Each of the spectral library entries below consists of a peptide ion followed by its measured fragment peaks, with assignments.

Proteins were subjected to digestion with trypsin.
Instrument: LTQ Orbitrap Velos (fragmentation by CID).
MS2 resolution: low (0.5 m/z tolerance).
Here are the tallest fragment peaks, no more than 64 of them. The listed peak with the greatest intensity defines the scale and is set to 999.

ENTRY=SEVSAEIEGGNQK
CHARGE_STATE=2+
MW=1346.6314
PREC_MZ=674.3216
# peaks
272.15=23 | 312.19=24
316.17=25 (b3) | 389.23=35 (y3)
414.54=62 | 446.21=38
456.18=22 (b5-H2O) | 474.18=29 (b5)
503.23=113 (y5) | 517.52=31
540.47=166 | 549.45=999
550.25=39 | 557.46=31
566.34=94 (y11^2+) | 567.43=27
572.62=24 | 581.65=156
585.24=46 (b6-H2O) | 592.57=23
602.46=30 | 603.28=57 (b6)
610.37=27 | 614.31=22 (y6-H2O)
617.50=24 | 630.31=32
632.33=149 (y6) | 633.28=40 (y6 M+1)
638.35=35 | 641.74=24
642.51=38 | 643.46=24
647.52=28 | 651.52=29
652.47=26 | 655.49=51
656.42=249 | 657.39=96
660.91=262 | 664.69=115
665.48=167 (precursor-H2O^2+) | 698.16=26
699.44=78 | 700.44=117
701.50=29 | 716.36=45 (b7)
745.35=121 (y7) | 746.32=41 (y7 M+1)
826.27=23 | 827.36=47 (b8-H2O)
828.46=26 (b8-H2O M+1) | 840.27=21
845.38=62 (b8) | 874.44=113 (y8)
875.42=40 (y8 M+1) | 897.14=106
898.10=37 | 902.54=25 (b9)
945.50=49 (y9) | 959.45=24 (b10)
1032.42=108 (y10) | 1033.61=49 (y10 M+1)
1131.64=22 (y11) | 1201.53=25 (b12)
//
Estimated confidence: very high